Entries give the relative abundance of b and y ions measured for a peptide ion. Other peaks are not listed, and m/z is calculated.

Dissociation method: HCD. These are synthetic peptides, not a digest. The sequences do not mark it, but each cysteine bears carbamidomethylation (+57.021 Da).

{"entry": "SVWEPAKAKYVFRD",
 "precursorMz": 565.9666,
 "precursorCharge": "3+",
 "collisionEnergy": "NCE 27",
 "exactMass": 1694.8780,
 "mass": [134.045, 187.108, 350.177, 373.187, 437.214, 499.277, 502.230, 513.790, 536.283, 549.309, 597.835, 662.356, 699.346, 755.396, 827.441, 898.478, 1194.663],
 "relInt": [20, 180, 10, 40, 30, 20, 20, 20, 50, 20, 909, 210, 70, 999, 20, 40, 30],
 "annotation": ["y1", "b2", "y5^2+", "b3", "y3", "b9^2+", "b4", "y8^2+", "y4", "y9^2+", "y10^2+", "y11^2+", "y5", "y12^2+", "y6", "y7", "y10"]}

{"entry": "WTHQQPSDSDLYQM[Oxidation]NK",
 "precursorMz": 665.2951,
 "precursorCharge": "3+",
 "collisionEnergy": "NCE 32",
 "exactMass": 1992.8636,
 "mass": [147.113, 261.156, 277.130, 288.134, 341.159, 350.160, 389.685, 406.702, 408.191, 425.193, 433.201, 490.715, 534.231, 536.250, 553.252, 591.744, 648.286, 657.288, 681.310, 699.313, 812.397, 865.395, 927.424, 980.422, 1014.456, 1129.483, 1182.481, 1216.515, 1295.565, 1313.568],
 "relInt": [70, 150, 20, 10, 70, 130, 60, 50, 380, 180, 50, 120, 70, 410, 280, 190, 110, 160, 839, 999, 310, 80, 210, 140, 170, 160, 350, 80, 110, 20],
 "annotation": ["y1", "y2", "b4^2+", "b2", "b5^2+", "y5^2+", "b6^2+", "y6^2+", "y3", "b3", "b7^2+", "b8^2+", "b9^2+", "y4", "b4", "b10^2+", "b11^2+", "y11^2+", "b5", "y5", "y6", "b7", "y7", "b8", "y8", "y9", "b10", "y10", "b11", "y11"]}

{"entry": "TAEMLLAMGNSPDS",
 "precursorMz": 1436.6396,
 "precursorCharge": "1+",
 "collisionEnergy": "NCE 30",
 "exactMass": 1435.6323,
 "mass": [302.135, 318.130, 405.162, 433.175, 546.259, 659.343, 707.266, 730.380, 918.442, 1119.517],
 "relInt": [579, 999, 340, 629, 789, 759, 430, 949, 180, 220],
 "annotation": ["b3", "y3", "y4", "b4", "b5", "b6", "y7", "b7", "b9", "b11"]}